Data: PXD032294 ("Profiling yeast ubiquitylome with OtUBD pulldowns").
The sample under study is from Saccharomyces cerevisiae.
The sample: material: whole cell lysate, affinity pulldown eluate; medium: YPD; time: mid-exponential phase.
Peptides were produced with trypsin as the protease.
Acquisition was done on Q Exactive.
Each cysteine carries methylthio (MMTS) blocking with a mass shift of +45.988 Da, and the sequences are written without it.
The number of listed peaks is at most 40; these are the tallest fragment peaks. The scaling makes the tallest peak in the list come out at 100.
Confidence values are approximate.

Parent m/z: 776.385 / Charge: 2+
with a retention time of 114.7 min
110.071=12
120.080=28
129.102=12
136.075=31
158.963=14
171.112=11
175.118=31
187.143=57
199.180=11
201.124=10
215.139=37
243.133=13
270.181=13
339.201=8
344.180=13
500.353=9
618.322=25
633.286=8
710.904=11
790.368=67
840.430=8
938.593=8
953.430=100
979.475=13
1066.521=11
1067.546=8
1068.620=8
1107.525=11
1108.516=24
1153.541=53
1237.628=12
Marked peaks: {"a2": 129.102, "Y immonium": 136.075, "int GL": 171.112, "y1": 175.118, "int SL": 201.124, "int LE-CO": 215.139, "int LE": 243.133, "b3": 270.181, "y5": 618.322, "y11-NH3++": 633.286, "y7": 790.368, "y8": 953.430, "y9": 1066.521, "y10": 1153.541}
Best match: VGLESLYGDELNSR
Confidence: confident, 99%
Modifications: none; Molecular formula: C66H106N18O25; Calculated mass: 1550.7577 Da; Bond coverage: 7 of 13; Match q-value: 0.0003; Protein: HMG2-induced ER-remodeling protein 1 (HER1, Q12276); Taxon: Saccharomyces cerevisiae; Precursor neutral mass: 1550.755 Da; Residues the ladder does not order: V1-L3, G8-D9, E10-S13